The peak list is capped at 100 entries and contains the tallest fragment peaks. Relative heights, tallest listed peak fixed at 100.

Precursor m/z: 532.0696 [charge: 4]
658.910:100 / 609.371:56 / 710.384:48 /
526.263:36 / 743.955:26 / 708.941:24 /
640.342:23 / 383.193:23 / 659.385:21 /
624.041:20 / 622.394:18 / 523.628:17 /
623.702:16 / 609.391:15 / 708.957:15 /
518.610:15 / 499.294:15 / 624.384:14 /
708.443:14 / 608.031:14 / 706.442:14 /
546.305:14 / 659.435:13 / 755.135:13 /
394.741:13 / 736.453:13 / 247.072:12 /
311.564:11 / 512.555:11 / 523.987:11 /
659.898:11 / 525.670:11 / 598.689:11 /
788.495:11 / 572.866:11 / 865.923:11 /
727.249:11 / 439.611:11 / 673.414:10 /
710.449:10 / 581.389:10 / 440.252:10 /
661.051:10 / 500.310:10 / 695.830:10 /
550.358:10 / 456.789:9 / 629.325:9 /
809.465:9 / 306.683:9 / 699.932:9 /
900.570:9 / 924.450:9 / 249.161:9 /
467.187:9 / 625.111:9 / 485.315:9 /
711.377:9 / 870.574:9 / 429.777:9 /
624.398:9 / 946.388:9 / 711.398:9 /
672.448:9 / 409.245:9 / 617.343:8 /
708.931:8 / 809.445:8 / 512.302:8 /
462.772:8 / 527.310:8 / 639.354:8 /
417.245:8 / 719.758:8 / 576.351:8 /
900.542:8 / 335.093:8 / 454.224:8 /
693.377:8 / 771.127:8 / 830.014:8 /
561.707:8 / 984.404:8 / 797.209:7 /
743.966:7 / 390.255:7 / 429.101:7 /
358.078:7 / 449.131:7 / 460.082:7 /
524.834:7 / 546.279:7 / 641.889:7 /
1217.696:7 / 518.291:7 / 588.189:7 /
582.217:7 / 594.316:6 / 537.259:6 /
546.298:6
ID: KQPDGIAVVGIFLKIGREKG
Match confidence: 0.90
Mods: none
Share of listed intensity explained: 35%
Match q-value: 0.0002
Source protein: Carbonic anhydrase 3 (Ca3, P16015)
Protein positions: 135-154
Measured neutral mass: 2124.249 Da
Stretches of unproven order: K1-Q2, P3-G5, G10-F12, L13-K14, G16-G20
Ions assigned: {"y5": 546.298, "y6": 659.385, "y8": 900.570, "y11(2+)": 609.371, "y12(2+)": 658.910, "y12(3+)": 439.611, "y13(2+)": 708.443, "y14(2+)": 743.955, "y18(3+)": 623.702, "b5": 526.263, "b6": 639.354, "b7": 710.384, "b8": 809.445, "y13-17(2+)": 699.932, "PDGI internal": 383.193, "y18(3+) iso1": 624.041, "y13(2+) iso1": 708.941}

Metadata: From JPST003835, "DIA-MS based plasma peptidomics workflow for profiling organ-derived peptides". Sample: Mus musculus. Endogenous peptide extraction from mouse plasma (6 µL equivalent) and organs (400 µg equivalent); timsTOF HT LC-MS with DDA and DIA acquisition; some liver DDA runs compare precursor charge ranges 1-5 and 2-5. Sample conditions: material: liver; extract: endogenous peptide extract. No protease was used to prepare these peptides. Which instrument? timsTOF HT.